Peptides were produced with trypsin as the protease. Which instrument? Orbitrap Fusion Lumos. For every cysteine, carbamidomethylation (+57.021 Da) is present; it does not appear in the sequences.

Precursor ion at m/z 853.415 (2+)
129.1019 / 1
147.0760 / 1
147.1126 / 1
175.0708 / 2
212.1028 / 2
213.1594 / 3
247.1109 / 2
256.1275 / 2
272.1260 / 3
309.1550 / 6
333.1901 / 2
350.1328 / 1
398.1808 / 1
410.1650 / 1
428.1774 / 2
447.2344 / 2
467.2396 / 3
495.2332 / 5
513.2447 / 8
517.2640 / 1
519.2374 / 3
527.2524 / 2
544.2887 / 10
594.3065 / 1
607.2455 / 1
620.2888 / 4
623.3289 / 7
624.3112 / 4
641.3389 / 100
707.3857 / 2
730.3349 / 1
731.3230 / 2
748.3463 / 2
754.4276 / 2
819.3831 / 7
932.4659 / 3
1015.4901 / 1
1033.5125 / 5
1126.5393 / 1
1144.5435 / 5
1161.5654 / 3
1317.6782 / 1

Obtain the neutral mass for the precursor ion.
That works out to 1704.815 Da: (m/z − 1.00728) × 2.

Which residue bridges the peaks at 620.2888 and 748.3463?
The distance between the peaks is 128.0575, which fits the residue mass of glutamine (Q), 128.0586.

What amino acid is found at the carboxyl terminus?
Residue: lysine (K).

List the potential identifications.
SSVDGVQTLAQTNEEK
Match confidence: 99%

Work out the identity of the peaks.
129.10 -> y1-H2O, 147.08 -> a2, 147.11 -> y1, 175.07 -> b2, 256.13 -> b3-H2O, 272.13 -> int(VDG), 428.18 -> b5-H2O, 517.26 -> y9++, 519.24 -> y4, 527.25 -> b6-H2O, 620.29 -> y5, 730.33 -> y6-H2O, 731.32 -> y6-NH3, 748.35 -> y6, 819.38 -> y7, 932.47 -> y8, 1033.51 -> y9, 1144.54 -> y10-NH3, 1161.57 -> y10, 1317.68 -> y12

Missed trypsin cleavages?
Missed cleavages: none.